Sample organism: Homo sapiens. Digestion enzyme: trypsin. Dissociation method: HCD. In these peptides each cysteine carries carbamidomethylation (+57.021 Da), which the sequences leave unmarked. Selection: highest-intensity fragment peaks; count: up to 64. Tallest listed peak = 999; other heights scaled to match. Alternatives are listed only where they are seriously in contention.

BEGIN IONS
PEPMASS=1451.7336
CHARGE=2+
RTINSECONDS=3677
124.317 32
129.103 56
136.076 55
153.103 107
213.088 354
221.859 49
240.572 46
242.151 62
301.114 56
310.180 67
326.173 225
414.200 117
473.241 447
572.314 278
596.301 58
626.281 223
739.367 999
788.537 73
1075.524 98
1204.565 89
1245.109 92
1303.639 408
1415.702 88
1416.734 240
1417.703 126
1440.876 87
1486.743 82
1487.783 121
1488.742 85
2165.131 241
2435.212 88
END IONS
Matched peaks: 310.180 y2 +YK; 473.241 y3 +Y; 572.314 y4 +V; 1075.524 y9; 1204.565 y10 +E; 1303.639 y11 +V; 1416.734 y12 +I; 1487.783 y13 +A; 1245.109 y22^2; 242.151 b2 +LQ; 414.200 b4 +GD; 626.281 b6 +PD; 739.367 b7 +L; 1415.702 b13; 1486.743 b14 +A; 129.103 y1-18; 213.088 DP internal; 301.114 QGD internal; 326.173 PDL internal; 136.076 imm(Y)
Plausible peptides:
1. LQGDPDLPMSFTLAIVESDSTIVYYK (confidence 90%)
Calculated monoisotopic mass: 2901.4358 Da | Precursor mass error: +5.8 ppm | Intensity explained: 81% | Protein match: tRNA-splicing endonuclease subunit Sen15 (TSEN15, Q8WW01) | Location: 129-154 | Species: Homo sapiens | Precursor neutral mass: 2901.453 Da | Order not shown by the fragments: L1-Q2, G3-D4, P5-D6, P8-L13, S18-I22, Y25-K26